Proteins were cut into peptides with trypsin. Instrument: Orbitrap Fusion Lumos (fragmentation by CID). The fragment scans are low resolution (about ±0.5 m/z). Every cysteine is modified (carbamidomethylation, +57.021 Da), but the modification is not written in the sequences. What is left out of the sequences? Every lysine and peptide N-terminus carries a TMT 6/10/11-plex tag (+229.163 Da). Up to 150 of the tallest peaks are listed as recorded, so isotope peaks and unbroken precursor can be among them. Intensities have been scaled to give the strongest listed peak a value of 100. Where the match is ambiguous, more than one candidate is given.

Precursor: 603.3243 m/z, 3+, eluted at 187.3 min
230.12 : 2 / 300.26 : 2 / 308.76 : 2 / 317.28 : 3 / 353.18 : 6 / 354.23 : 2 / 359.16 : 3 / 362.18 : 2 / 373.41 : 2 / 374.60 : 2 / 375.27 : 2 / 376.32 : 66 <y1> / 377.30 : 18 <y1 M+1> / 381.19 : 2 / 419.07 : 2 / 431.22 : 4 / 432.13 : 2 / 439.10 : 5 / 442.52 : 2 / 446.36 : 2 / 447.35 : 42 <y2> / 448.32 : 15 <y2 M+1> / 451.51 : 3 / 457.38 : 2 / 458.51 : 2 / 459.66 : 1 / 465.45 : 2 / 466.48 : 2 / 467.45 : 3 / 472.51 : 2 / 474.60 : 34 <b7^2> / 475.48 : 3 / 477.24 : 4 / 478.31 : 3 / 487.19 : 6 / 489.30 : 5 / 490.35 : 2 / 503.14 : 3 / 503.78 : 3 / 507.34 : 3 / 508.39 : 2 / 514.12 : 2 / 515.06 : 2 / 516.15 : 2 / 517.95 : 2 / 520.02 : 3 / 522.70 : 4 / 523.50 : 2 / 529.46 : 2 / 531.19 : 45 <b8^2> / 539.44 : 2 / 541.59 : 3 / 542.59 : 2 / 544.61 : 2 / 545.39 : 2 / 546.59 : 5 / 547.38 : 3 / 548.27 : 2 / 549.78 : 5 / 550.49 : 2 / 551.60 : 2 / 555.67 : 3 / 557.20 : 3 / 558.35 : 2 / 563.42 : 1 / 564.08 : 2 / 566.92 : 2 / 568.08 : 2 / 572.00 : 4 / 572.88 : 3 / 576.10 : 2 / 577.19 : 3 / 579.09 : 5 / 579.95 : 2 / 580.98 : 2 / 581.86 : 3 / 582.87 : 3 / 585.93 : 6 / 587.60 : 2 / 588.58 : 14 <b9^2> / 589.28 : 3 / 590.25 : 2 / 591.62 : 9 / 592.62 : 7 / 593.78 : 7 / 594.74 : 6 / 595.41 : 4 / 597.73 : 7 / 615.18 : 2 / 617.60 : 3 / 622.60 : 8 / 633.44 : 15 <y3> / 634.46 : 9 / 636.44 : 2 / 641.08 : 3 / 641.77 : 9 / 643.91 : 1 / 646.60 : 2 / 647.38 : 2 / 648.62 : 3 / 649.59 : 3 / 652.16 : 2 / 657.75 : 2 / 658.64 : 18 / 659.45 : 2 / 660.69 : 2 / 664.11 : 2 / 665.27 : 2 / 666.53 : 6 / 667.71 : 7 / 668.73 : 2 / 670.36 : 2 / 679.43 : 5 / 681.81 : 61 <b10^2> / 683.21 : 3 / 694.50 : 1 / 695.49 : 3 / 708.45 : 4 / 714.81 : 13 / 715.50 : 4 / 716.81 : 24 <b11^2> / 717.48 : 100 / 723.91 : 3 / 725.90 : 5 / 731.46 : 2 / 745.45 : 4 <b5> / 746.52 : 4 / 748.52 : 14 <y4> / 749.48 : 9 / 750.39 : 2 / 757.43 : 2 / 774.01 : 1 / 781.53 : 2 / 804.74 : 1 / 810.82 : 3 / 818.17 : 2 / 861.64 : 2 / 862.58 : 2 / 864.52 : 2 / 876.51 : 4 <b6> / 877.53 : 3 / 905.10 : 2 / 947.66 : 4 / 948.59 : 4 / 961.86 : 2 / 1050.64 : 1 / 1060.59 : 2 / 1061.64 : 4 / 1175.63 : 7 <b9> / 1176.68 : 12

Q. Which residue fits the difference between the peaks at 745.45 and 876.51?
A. The interval measures 131.06 and matches methionine (M), residue mass 131.04.

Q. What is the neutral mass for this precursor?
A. Applying (m/z − 1.00728) × 3 yields 1806.951 Da.

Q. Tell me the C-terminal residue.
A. Lysine, i.e. K.

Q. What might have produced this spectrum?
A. ASNGWMALDWAK (99%)

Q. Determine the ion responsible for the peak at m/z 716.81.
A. mz=716.81; ion=b11^2; description=the first 11 residues (ASNGWMALDWA), charge 2+

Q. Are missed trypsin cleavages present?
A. Missed sites: 0.

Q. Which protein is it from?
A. 3'-5' RNA helicase YTHDC2 (YTHDC2, Q9H6S0), residues 537 to 548.

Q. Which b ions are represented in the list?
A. b5, b6, b7, b8, b9, b10 and b11.